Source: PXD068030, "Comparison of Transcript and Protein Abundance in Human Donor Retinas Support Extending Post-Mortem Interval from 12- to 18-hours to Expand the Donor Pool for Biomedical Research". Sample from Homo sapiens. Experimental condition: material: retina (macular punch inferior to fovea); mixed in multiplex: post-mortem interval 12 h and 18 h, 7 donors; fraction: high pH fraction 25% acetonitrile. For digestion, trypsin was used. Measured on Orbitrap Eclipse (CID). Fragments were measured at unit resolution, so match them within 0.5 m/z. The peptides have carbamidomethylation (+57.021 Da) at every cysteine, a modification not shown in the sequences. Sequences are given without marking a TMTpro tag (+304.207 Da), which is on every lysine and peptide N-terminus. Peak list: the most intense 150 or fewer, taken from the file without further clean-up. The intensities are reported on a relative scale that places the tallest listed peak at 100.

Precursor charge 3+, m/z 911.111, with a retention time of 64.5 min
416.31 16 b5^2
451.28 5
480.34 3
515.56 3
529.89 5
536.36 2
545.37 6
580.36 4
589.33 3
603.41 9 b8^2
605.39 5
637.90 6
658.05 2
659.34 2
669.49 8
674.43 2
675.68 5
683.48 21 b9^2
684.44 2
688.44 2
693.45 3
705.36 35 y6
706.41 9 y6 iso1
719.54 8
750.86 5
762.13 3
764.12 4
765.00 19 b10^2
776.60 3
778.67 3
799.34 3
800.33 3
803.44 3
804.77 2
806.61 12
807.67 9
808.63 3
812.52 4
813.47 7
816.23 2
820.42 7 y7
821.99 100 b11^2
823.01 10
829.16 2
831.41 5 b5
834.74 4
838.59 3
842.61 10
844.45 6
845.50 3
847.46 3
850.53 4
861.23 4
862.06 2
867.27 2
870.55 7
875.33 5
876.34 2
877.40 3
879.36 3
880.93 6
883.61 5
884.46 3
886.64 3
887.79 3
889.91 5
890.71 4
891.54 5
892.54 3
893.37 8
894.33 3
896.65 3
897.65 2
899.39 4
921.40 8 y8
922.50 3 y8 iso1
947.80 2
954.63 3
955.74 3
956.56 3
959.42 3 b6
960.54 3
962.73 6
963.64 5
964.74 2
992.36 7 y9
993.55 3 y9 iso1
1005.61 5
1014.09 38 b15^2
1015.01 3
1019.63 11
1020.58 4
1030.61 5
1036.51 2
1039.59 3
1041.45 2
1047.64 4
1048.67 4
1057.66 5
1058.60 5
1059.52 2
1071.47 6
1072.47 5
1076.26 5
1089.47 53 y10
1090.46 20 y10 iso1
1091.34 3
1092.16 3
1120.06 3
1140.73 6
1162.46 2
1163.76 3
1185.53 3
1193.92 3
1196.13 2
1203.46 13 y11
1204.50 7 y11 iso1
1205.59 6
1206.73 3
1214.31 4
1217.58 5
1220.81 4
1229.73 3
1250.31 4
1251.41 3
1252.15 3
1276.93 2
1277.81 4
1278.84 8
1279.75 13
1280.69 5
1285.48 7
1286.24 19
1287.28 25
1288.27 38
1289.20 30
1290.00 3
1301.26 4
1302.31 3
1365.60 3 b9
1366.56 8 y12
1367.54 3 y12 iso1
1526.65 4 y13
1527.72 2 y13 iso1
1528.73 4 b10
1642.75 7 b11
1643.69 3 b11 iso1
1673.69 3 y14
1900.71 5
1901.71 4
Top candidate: ARPSDQVFCYNPATDSWSAVR
Confidence: near certain, 99%
Formula: C113[13C]7H180N32[15N]2O37S | Theoretical neutral mass: 2730.3145 Da | Intensity explained: 41% | Protein: Kelch repeat and BTB domain-containing protein 11 (KBTBD11, O94819) | Protein's organism: Homo sapiens | Observed mass: 2730.311 Da | Residues the ladder does not order: A1-D5, S16-R21